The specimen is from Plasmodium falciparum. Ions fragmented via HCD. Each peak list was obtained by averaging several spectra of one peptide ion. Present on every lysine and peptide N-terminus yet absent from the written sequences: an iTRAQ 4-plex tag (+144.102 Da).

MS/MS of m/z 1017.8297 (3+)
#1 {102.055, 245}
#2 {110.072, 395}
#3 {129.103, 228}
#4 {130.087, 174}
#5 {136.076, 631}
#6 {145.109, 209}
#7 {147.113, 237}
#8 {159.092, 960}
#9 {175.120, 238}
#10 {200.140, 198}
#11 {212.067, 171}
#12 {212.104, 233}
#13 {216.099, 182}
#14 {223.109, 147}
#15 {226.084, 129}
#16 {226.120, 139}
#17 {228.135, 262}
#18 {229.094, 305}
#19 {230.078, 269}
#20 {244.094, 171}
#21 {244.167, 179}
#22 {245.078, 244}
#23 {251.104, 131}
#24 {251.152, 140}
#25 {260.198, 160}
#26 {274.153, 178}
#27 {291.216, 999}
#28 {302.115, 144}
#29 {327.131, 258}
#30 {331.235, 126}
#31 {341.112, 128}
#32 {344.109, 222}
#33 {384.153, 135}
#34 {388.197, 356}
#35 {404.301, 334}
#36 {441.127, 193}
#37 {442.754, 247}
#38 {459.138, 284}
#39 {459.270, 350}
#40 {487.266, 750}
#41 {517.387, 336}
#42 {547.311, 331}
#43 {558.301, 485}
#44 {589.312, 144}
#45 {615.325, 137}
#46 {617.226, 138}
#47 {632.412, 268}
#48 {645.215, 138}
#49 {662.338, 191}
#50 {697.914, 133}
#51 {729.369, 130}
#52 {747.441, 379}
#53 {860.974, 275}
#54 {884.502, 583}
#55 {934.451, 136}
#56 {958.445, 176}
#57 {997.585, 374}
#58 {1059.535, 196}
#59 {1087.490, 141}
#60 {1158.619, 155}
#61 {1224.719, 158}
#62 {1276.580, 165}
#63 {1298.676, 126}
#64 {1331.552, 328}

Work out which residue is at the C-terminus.
Lysine, symbol K.

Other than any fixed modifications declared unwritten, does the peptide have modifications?
No, none.

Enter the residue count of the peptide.
Peptide length = 25 residues.

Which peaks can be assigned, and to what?
291.22 y1; 404.30 y2; 517.39 y3; 632.41 y4; 747.44 y5; 884.50 y6; 442.75 y6²⁺; 997.59 y7; 1224.72 y9; 697.91 y11²⁺; 860.97 y14²⁺; 274.15 b1; 388.20 b2; 487.27 b3; 558.30 b4; 615.33 b5; 729.37 b6; 958.45 b8; 1087.49 b9; 1331.55 b11; 459.27 a3; 200.14 int(IN-CO); 212.10 int(PN); 228.14 int(IN); 229.09 int(NN); 230.08 int(ND); 245.08 int(DE); 251.15 int(LH); 327.13 int(DPN); 384.15 int(PNDG); 102.06 E immonium; 110.07 H immonium; 145.11 intact tag

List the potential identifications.
ENVAGNNDEEDPNDGINILHDDLLK - secure, 99%

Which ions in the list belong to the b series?
b1, b2, b3, b4, b5, b6, b8, b9 and b11.

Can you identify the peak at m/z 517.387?
m/z 517.387 represents y3, namely the last 3 residues (LLK), charge 1+.

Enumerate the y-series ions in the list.
y1, y2, y3, y4, y5, y6, y7, y9, y11 and y14.